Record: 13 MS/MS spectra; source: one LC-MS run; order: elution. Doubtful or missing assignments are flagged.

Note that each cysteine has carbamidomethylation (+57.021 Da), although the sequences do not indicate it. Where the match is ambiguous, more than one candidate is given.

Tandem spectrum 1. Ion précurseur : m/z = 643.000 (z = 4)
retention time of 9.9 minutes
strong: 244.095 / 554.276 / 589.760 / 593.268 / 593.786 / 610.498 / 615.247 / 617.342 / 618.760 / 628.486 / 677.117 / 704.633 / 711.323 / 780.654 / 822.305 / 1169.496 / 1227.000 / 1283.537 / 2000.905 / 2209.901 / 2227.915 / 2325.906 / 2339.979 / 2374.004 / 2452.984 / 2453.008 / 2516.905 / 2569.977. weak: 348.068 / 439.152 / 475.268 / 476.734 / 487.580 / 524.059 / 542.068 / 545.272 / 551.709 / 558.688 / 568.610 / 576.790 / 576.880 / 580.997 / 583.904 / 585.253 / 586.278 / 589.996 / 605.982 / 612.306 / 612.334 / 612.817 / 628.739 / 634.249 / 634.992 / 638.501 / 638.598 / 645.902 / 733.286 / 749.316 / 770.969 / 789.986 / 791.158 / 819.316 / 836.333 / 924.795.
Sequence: NEEDEGHSNSS[Phospho]PRHS[Phospho]EAATAQR
Probability correct: 25%
Close rivals: NEEDEGHSNS[Phospho]S[Phospho]PRHSEAATAQR, probability 10%; NEEDEGHSNS[Phospho]SPRHS[Phospho]EAATAQR, probability 10%; NEEDEGHS[Phospho]NSS[Phospho]PRHSEAATAQR, probability 5%
The doubt is over which residue is modified.
Observed mass: 2567.971 Da
Fragment ions under the best match: 475.268 (y4), 617.342 (y6 +AA), 2325.906 (y20), 244.095 (b2 +NE), 476.734 (y9-H3PO4^2), 2227.915 (y20-H3PO4), 638.501 (parent-H2O^4)

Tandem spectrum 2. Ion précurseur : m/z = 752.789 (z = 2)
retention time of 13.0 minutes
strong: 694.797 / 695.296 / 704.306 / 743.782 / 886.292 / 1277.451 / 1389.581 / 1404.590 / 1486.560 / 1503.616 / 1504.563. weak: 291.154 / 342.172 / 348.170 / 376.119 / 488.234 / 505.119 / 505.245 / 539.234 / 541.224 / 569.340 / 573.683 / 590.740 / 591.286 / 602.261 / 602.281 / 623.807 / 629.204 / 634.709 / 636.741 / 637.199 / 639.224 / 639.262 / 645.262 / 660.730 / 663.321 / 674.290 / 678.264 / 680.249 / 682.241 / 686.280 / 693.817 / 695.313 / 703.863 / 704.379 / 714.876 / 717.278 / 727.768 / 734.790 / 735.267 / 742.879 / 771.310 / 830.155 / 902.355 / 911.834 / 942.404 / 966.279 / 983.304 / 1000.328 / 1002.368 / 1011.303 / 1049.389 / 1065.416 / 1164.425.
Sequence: QVNYNDGS[Phospho]QEDR
Probability correct: 90%
Close rivals: none found
Elemental formula: C56H86N19O28P
Calculated monoisotopic mass: 1503.5627 Da
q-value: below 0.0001
Protein match: Chromodomain-helicase-DNA-binding protein 4 (CHD4, Q14839)
Observed mass: 1503.563 Da
Order not shown by the fragments: Q1-V2, D6-R12
Fragment ions: 886.292 (y7), 1000.328 (y8 +N), 1277.451 (y10 +NY), 639.224 (y10^2), 342.172 (b3 +QVN), 505.245 (b4 +Y), 902.355 (y8-H3PO4), 983.304 (y8-NH3), 1065.416 (y9-H3PO4), 573.683 (y9-NH3^2), 680.249 (y11-NH3^2), 602.261 (b5-NH3), 717.278 (b6-NH3), 743.782 (parent-H2O^2), 1504.563 (parent)

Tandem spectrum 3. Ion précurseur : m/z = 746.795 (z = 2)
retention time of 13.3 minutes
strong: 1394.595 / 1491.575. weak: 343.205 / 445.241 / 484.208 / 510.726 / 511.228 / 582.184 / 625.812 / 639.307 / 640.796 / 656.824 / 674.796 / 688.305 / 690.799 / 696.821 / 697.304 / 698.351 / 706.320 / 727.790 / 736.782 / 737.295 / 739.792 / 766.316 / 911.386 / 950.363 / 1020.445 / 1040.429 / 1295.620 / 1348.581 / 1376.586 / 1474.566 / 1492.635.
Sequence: RES[Phospho]EALDS[Phospho]PNSK
Probability correct: 90%
Close rivals: none found
Elemental formula: C53H91N17O29P2
Calculated monoisotopic mass: 1491.5644 Da
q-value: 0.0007
Protein match: Ataxin-1-like (ATXN1L, P0C7T5)
Observed mass: 1491.575 Da
Order not shown by the fragments: R1-S3, A5-L6, D7-S8, P9-K12
Fragment ions: 445.241 (y4), 911.386 (y8), 1040.429 (y9 +E), 582.184 (b4), 766.316 (b6 +AL), 484.208 (b4-H3PO4), 950.363 (b8-H3PO4)

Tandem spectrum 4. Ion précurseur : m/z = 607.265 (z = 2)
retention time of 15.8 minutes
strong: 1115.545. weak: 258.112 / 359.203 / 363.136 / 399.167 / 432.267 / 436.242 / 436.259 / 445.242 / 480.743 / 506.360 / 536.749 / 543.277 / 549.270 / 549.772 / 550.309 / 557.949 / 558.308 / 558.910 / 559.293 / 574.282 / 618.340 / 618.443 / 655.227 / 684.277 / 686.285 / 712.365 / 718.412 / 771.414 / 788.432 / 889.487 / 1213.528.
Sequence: [Acetyl]-S[Phospho]DTAVADTRR
Probability correct: 85%
Close rivals: none found
Elemental formula: C44H77N16O22P
Calculated monoisotopic mass: 1212.5136 Da
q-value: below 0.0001
Protein match: Sorting nexin-12 (SNX12, Q9UMY4)
Observed mass: 1212.515 Da
Order not shown by the fragments: S1-D2, A6-D7, T8-R10
Fragment ions: 432.267 (y3 +TRR), 618.340 (y5 +AD), 359.203 (y6^2 +V), 788.432 (y7 +A), 889.487 (y8 +T), 445.242 (y8^2), 771.414 (y7-NH3), 436.242 (y8-H2O^2), 684.277 (b7-H3PO4)

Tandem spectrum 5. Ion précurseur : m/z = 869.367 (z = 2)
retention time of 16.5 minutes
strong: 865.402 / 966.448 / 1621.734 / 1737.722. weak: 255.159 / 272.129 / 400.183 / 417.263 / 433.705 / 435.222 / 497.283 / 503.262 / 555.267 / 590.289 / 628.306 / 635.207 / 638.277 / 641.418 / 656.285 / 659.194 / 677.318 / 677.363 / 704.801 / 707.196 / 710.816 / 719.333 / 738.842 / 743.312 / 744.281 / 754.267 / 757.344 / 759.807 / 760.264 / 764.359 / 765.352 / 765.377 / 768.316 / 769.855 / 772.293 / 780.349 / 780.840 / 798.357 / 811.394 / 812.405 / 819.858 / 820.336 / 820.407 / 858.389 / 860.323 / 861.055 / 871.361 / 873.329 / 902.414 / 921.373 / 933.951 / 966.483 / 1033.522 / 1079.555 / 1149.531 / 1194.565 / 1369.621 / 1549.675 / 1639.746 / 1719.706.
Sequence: TTS[Phospho]SSDLTTSSSSSGPR
Probability correct: 35%
Close rivals: TTSS[Phospho]SDLTTSSSSSGPR, probability 30%; TTSSS[Phospho]DLTTSSSSSGPR, probability 30%
The doubt is over which residue is modified.
Protein match: DDB1- and CUL4-associated factor 10 (DCAF10, Q5QP82)
Observed mass: 1736.719 Da
Fragment ions under the best match: 503.262 (y5), 590.289 (y6 +S), 677.318 (y7 +S), 764.359 (y8 +S), 865.402 (y9 +T), 966.448 (y10 +T), 1194.565 (y12 +DL), 768.316 (y15^2 +S[Phospho]SS), 659.194 (b6), 873.329 (b8 +LT), 719.333 (y15-H3PO4^2), 759.807 (y15-NH3^2), 769.855 (y16-H3PO4^2), 272.129 (b3-H3PO4), 754.267 (b7-H2O), 1737.722 (parent)

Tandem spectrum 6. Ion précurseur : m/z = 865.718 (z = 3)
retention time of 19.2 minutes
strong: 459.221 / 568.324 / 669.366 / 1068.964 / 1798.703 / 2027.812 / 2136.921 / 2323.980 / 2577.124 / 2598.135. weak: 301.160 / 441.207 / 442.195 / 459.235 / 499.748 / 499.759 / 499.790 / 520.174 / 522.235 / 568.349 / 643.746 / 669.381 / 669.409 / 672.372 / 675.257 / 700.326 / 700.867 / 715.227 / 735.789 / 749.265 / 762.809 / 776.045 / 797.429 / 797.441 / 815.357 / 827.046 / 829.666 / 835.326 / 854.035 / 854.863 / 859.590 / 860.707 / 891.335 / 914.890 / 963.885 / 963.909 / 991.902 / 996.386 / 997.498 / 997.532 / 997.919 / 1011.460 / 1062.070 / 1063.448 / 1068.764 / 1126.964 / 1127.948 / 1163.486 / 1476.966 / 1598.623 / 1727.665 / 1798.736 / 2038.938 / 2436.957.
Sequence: SASNVPSGKS[Phospho]TDEEEEAQTPQAPR
Probability correct: 55%
Close rivals: SASNVPSGKST[Phospho]DEEEEAQTPQAPR, probability 30%
The doubt is over which residue is modified.
Protein match: REST corepressor 3 (RCOR3, Q9P2K3)
Observed mass: 2594.132 Da
Fragment ions under the best match: 568.324 (y5), 669.366 (y6 +T), 797.429 (y7 +Q), 997.498 (y9 +EA), 2136.921 (y19), 1068.964 (y19^2), 459.221 (b5), 700.326 (b8 +PSG), 1598.623 (b15), 1727.665 (b16 +E), 1798.703 (b17 +A), 963.885 (b18^2 +Q), 2027.812 (b19 +T), 1126.964 (b21^2 +PQ), 2323.980 (b22 +A), 2038.938 (y19-H3PO4), 441.207 (b5-H2O), 442.195 (b5-NH3), 499.748 (b11-H3PO4^2), 815.357 (b16-H3PO4^2), 891.335 (b17-NH3^2), 914.890 (b18-H3PO4^2)

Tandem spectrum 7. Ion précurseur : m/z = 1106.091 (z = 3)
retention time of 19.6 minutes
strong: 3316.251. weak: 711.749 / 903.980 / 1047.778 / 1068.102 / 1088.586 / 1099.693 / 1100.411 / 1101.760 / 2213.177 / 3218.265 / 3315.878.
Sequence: unassigned
Observed mass: 3315.251 Da

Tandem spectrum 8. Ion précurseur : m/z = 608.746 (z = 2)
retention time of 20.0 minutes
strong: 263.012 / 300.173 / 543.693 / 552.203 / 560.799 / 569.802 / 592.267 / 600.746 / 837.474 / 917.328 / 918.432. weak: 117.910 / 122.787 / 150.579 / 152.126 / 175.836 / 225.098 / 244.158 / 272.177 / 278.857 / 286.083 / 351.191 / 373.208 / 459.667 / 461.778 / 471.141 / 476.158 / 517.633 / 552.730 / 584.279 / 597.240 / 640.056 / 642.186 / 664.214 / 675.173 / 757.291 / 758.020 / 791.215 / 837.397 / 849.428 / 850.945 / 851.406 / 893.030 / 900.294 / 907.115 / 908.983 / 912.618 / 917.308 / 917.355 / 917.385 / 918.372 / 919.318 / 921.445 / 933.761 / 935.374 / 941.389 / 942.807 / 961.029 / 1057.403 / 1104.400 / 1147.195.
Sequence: LWCTY[Phospho]HEK
Probability correct: 85%
Close rivals: none found
Elemental formula: C52H74N13O17PS
Calculated monoisotopic mass: 1215.4784 Da
Protein match: Aldo-keto reductase family 1 member B1 (AKR1B1, P15121)
Observed mass: 1215.477 Da
Order not shown by the fragments: T4-K8
Fragment ions: 757.291 (y5), 917.328 (y6 +C), 552.203 (y7^2 +W), 300.173 (b2 +LW), 900.294 (y6-NH3), 543.693 (y7-NH3^2), 272.177 (a2)

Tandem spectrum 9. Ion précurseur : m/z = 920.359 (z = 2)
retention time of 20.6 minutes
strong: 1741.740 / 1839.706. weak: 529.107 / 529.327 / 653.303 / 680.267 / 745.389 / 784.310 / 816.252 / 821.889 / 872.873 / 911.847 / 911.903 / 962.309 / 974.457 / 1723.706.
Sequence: DSAY[Phospho]FSDNDSEPEKR
Probability correct: 30%
Close rivals: DSAYFS[Phospho]DNDSEPEKR, probability 15%; DS[Phospho]AYFSDNDSEPEKR, probability 15%
The doubt is over which residue is modified.
Observed mass: 1838.703 Da
Fragment ions under the best match: 745.389 (y6), 974.457 (y8 +ND), 962.309 (b8-H2O), 911.847 (parent-NH3^2), 1839.706 (parent)

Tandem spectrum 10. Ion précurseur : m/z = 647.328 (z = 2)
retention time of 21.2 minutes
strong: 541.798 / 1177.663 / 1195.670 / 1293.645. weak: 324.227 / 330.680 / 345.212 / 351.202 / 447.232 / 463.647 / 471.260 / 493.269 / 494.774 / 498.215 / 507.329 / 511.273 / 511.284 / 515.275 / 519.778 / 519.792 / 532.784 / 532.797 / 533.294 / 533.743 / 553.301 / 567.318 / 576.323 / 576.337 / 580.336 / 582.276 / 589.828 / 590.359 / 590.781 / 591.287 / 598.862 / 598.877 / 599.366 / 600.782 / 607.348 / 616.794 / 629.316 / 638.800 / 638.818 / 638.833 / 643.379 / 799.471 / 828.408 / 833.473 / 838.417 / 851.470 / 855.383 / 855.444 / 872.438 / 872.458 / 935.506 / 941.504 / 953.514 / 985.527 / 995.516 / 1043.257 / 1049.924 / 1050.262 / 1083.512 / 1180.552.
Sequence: LPLDNKTS[Phospho]TPK
Probability correct: 60%
Close rivals: LPLDNKT[Phospho]STPK, probability 35%
The doubt is over which residue is modified.
Protein match: Protein bicaudal D homolog 2 (BICD2, Q8TD16)
Observed mass: 1292.641 Da
Fragment ions under the best match: 345.212 (y3 +TPK), 855.383 (y7), 1083.512 (y9 +LD), 1180.552 (y10 +P), 590.781 (y10^2), 324.227 (b3 +LPL), 553.301 (b5 +DN), 515.275 (y5-H3PO4), 643.379 (y6-H3PO4), 872.438 (y8-H3PO4), 985.527 (y9-H3PO4), 493.269 (y9-H3PO4^2), 533.743 (y9-NH3^2), 541.798 (y10-H3PO4^2), 582.276 (y10-NH3^2), 851.470 (b8-H3PO4), 638.818 (parent-NH3^2), 1293.645 (parent), 591.287 (y10^2 13C)

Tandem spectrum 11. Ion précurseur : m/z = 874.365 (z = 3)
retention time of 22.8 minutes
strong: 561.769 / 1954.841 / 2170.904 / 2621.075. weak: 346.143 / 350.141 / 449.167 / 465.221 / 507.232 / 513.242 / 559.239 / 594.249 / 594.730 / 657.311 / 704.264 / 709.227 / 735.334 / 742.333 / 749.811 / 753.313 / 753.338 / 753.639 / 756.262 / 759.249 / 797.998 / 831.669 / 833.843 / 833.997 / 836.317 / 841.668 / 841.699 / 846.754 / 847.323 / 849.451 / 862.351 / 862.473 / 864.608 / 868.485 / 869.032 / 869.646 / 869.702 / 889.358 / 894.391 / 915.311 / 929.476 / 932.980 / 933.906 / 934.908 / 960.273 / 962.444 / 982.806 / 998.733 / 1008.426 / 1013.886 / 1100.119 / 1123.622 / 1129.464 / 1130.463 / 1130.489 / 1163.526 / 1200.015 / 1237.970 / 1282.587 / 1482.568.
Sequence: EAYSGCSGPVDSECPPPPSS[Phospho]PVHK
Probability correct: 75%
Close rivals: EAYSGCSGPVDSECPPPPS[Phospho]SPVHK, probability 10%
The doubt is over which residue is modified.
Protein match: Actin filament-associated protein 1 (AFAP1, Q8N556)
Observed mass: 2620.073 Da
Fragment ions under the best match: 513.242 (y9^2), 561.769 (y10^2 +P), 1282.587 (y11 +C), 749.811 (y13^2 +SE), 933.906 (y17^2), 2170.904 (y20 +GCS), 1129.464 (y21^2 +S), 753.313 (y21^3), 1008.426 (b10), 1237.970 (b23^2), 657.311 (y12-H3PO4^2), 346.143 (b3-H2O), 841.699 (parent-H3PO4^3), 2621.075 (parent)

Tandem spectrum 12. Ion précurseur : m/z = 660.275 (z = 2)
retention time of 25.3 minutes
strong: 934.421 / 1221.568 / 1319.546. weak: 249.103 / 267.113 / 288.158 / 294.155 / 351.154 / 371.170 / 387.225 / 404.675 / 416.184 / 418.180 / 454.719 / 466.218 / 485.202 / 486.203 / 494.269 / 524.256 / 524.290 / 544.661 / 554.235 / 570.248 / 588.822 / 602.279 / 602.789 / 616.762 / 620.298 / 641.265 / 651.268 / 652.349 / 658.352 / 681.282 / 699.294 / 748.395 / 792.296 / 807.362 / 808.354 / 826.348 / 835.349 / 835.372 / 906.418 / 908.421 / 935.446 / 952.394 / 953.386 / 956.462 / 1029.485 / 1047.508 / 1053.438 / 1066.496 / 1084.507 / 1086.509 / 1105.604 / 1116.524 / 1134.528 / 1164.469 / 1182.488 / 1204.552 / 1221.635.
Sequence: HETWSGHVISS[Phospho]
Probability correct: 65%
Close rivals: HETWSGHVIS[Phospho]S, probability 30%
The doubt is over which residue is modified.
Protein match: Calcium-regulated heat-stable protein 1 (CARHSP1, Q9Y2V2)
Observed mass: 1318.535 Da
Fragment ions under the best match: 485.202 (y4), 952.394 (y8), 1053.438 (y9 +T), 1182.488 (y10 +E), 267.113 (b2 +HE), 554.235 (b4 +TW), 641.265 (b5 +S), 835.349 (b7 +GH), 418.180 (b7^2), 934.421 (b8 +V), 1047.508 (b9 +I), 524.256 (b9^2), 1134.528 (b10 +S), 288.158 (y3-H3PO4), 387.225 (y4-H3PO4), 524.290 (y5-H3PO4), 1084.507 (y10-H3PO4), 1164.469 (y10-H2O), 249.103 (b2-H2O), 1029.485 (b9-H2O), 1116.524 (b10-H2O), 906.418 (a8), 651.268 (parent-H2O^2), 1319.546 (parent), 294.155 (int(GHV))

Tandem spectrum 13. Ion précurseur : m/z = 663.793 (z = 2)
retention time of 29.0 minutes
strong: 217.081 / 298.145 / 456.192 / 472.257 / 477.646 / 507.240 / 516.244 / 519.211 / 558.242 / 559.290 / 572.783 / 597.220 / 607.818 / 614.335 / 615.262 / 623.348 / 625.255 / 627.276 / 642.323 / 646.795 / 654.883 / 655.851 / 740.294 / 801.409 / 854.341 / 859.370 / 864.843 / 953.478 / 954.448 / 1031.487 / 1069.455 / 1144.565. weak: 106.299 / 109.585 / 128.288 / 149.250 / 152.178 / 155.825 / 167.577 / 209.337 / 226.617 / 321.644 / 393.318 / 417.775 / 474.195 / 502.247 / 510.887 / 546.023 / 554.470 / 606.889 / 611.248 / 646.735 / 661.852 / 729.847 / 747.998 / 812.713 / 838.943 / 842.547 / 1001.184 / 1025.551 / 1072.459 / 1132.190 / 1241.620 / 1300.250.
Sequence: AWDTLT[Phospho]SPNNK
Probability correct: 50%
Close rivals: AWDTLTS[Phospho]PNNK, probability 45%
The doubt is over which residue is modified.
Protein match: Serine/threonine-protein kinase LATS2 (LATS2, Q9NRM7)
Observed mass: 1325.571 Da
Fragment ions under the best match: 472.257 (y4), 559.290 (y5 +S), 740.294 (y6 +T[Phospho]), 954.448 (y8 +TL), 1069.455 (y9 +D), 474.195 (b4), 642.323 (y6-H3PO4), 456.192 (b4-H2O)

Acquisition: Sample origin: Homo sapiens. Sample conditions: strain: HEK293T; material: cell lysate; extract: TiO2 phosphopeptide enrichment. Digest: trypsin.